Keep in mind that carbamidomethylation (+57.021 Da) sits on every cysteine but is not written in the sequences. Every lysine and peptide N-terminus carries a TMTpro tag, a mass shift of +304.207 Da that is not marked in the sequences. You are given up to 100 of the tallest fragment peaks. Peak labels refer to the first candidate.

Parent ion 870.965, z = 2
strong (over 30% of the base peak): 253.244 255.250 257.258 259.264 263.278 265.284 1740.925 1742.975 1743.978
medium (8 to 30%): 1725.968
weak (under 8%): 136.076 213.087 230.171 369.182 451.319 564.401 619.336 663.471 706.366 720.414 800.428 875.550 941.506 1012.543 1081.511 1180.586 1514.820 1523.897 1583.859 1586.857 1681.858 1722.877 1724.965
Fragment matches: 136.076 (immonium Y), 451.319 (y1), 800.428 (b4), 941.506 (y6), 1012.543 (y7), 1740.925 (precursor)
Ranked matches:
1. FNYAGCSSVK: good, 90%
PTMs: only the fixed ones
Calculated monoisotopic mass: 1739.9162 Da
Backbone bonds with an ion: 3 of 9

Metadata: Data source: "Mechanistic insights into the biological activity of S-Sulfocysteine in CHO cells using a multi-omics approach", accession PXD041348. Sampled organism(s): Cricetulus griseus. The study examines how S-sulfocysteine, a cysteine derivative used in feeds, is taken up and metabolized by antibody-producing CHO-K1 GS cells during a fed-batch process. Cells fed cysteine or S-sulfocysteine were sampled over culture days for metabolomics and TMT-based proteomics. These runs are high-pH fractions of one TMT-multiplexed day-10 proteome sample. Conditions of this sample: run type: fraction series; strain: CHO-K1 GS; material: cells; extract: tryptic peptides, high pH reversed-phase fraction; fraction: fraction 4. Proteins were cut into peptides with trypsin. Instrument used: timsTOF Pro.